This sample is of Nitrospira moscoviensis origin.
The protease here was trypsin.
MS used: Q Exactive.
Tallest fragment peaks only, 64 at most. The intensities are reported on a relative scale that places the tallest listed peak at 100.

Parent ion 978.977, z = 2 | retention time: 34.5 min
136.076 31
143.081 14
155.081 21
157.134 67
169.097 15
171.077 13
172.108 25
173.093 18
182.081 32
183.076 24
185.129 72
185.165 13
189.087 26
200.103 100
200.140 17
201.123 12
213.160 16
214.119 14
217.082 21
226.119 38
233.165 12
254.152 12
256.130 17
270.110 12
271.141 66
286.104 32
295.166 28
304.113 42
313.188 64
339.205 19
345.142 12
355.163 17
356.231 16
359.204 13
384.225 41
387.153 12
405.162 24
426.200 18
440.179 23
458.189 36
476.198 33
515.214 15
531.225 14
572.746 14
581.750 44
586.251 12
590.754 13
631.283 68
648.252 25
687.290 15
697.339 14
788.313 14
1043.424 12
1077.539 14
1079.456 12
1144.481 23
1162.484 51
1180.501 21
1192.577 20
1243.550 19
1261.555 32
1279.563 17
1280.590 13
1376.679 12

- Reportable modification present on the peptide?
  No, there is none to report.

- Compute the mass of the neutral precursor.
  Take the m/z, subtract 1.00728, multiply what remains by 2, and you get 1955.939 Da.

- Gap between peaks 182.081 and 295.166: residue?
  That is a gap of 113.085, so it matches leucine or isoleucine (L/I) (residue mass 113.084).

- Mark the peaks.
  [(136.08, "Imm-Y"), (171.08, "b2-H2O"), (182.08, "y1"), (189.09, "b2"), (271.14, "internal AQA"), (286.10, "b3-H2O"), (295.17, "y2"), (304.11, "b3"), (313.19, "internal LAQ"), (345.14, "internal DTAG"), (384.23, "internal LAQA"), (387.15, "b4-H2O"), (405.16, "b4"), (458.19, "b5-H2O"), (476.20, "b5"), (515.21, "b6-H2O"), (648.25, "b7"), (788.31, "b9-H2O"), (1079.46, "b12"), (1162.48, "b13-H2O"), (1180.50, "b13"), (1261.56, "b14-H2O"), (1279.56, "b14")]

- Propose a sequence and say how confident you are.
  TSDTAGDGTTTATVLAQAIY
P(correct): 99%

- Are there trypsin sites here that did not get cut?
  Zero missed sites.

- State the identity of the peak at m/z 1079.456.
  Identity of m/z 1079.456: b12 - the first 12 residues (TSDTAGDGTTTA), charge 1+.